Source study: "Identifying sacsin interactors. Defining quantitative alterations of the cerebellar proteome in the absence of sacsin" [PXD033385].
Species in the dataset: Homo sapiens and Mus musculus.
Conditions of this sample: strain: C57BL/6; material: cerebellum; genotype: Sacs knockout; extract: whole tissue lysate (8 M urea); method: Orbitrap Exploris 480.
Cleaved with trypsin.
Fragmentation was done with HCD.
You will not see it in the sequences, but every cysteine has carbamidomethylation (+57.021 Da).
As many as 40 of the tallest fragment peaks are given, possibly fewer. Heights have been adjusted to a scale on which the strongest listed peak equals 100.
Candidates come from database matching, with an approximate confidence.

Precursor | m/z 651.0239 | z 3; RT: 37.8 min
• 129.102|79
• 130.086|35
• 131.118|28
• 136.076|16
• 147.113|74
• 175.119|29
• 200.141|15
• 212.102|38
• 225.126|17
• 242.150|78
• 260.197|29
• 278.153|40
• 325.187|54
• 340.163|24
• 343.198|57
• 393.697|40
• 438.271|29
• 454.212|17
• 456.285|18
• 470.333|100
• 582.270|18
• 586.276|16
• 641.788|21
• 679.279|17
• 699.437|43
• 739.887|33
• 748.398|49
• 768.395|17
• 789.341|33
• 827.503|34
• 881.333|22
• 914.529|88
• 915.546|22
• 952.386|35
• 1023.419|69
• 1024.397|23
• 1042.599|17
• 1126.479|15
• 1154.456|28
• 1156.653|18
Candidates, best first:
* IQTLPNQNQSQTQPLLK, probability 99%
Modifications: none | Mass error: -1.8 ppm | Bond coverage: 10 of 16 | Observed mass: 1950.050 Da
Fragment annotation:
- y1-H2O+, 129.102
- y1-NH3+, 130.086
- y1+, 147.113
- int(PN), 212.102
- b2-NH3+, 225.126
- b2+, 242.150
- y2+, 260.197
- b3-H2O+, 325.187
- int(PNQ), 340.163
- b3+, 343.198
- b4-H2O+, 438.271
- b4+, 456.285
- y4+, 470.333
- y6+, 699.437
- y13-NH3++, 739.887
- y13++, 748.398
- y7+, 827.503
- y8+, 914.529
- y9+, 1042.599